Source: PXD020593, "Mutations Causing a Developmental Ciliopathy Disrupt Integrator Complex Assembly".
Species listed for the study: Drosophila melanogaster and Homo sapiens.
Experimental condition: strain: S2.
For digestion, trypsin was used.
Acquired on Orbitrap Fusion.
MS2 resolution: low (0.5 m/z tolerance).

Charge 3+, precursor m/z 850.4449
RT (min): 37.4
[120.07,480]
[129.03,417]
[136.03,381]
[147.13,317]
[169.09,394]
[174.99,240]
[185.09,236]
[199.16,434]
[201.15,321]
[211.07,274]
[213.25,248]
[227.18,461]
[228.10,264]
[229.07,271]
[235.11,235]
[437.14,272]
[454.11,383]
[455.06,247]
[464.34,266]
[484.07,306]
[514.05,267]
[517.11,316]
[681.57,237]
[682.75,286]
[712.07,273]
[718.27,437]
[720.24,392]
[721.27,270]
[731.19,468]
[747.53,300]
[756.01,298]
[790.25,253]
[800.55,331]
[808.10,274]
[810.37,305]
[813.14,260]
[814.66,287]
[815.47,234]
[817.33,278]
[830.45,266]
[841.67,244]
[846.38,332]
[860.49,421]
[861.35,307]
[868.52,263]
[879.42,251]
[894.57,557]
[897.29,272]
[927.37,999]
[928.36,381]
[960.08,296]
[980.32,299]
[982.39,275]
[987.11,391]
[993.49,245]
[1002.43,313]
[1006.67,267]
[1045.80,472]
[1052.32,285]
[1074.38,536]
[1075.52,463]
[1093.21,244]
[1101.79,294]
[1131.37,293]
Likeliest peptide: LVQTNSAC(cam)LNNFLFPVLSDIQR (very likely)
PTMs: carbamidomethylation on C8
Monoisotopic mass: 2548.3108 Da
Precursor error: +0.8 ppm
Matched intensity: 25%
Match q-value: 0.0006
Protein: non-specific serine/threonine protein kinase (GckIII, Q8IGS1)
Organism: Drosophila melanogaster
Order not fixed by the main ion series: L1-F12, L17-Q21
Peak labels:
mz,ion
120.07,F immonium
174.99,y1
185.09,a2
464.34,y8²⁺
514.05,y4-NH3
681.57,b12²⁺
731.19,y6
830.45,y7
860.49,b15²⁺
927.37,y8
928.36,y8 M+1
1074.38,y9
1075.52,y9 M+1